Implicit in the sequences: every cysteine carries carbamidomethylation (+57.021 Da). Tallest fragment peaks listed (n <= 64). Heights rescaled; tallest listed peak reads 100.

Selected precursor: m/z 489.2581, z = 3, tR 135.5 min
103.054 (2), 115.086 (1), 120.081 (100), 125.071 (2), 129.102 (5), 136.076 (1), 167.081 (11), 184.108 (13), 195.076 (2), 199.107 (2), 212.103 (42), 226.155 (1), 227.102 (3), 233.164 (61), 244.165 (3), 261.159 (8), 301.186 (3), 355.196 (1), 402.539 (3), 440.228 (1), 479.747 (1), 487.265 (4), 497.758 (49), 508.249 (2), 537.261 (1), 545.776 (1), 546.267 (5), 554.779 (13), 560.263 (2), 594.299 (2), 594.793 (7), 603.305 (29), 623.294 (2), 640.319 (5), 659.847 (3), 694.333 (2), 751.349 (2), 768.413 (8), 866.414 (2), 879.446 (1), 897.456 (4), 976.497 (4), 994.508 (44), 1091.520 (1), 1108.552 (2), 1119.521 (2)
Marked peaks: y2 = 244.165, y3 = 301.186, y4 = 487.265, y5 = 640.319, y6 = 768.413, y7 = 897.456, y8 = 994.508, y8++ = 497.758, y9 = 1108.552, y9++ = 554.779, y10++ = 603.305, y10+++ = 402.539, y11++ = 659.847, b2 = 261.159, y1-H2O = 129.102, y2-H2O = 226.155, y5-NH3 = 623.294, y7-H2O = 879.446, y7-H2O++ = 440.228, y8-H2O = 976.497, y9-NH3 = 1091.520, y9-H2O++ = 545.776, y9-NH3++ = 546.267, y10-H2O++ = 594.299, y10-NH3++ = 594.793, a2 = 233.164, int PN-CO = 184.108, int PE-CO = 199.107, int PN = 212.103, int PE = 227.102, int PEK = 355.196, int PEKH[+15.9949] = 508.249, int PEKH[+15.9949]W = 694.333, int PEKH[+15.9949]WG = 751.349, imm F = 120.081
What it could be: {"FLPNPEKH[+15.9949]WGPK": "85%", "FLPNPEKHW[+15.9949]GPK": "5%"}
The fragments leave the site open.
Modifications: oxidation on H8 | Formula: C70H100N18O17 | Theoretical neutral mass: 1464.7514 Da | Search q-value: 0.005

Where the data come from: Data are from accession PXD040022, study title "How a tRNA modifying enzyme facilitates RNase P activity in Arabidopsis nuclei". Species: Nicotiana benthamiana. Experimental condition: material: leaves; extract: immunoprecipitation. The protease here was trypsin. Spectra were acquired on Q Exactive.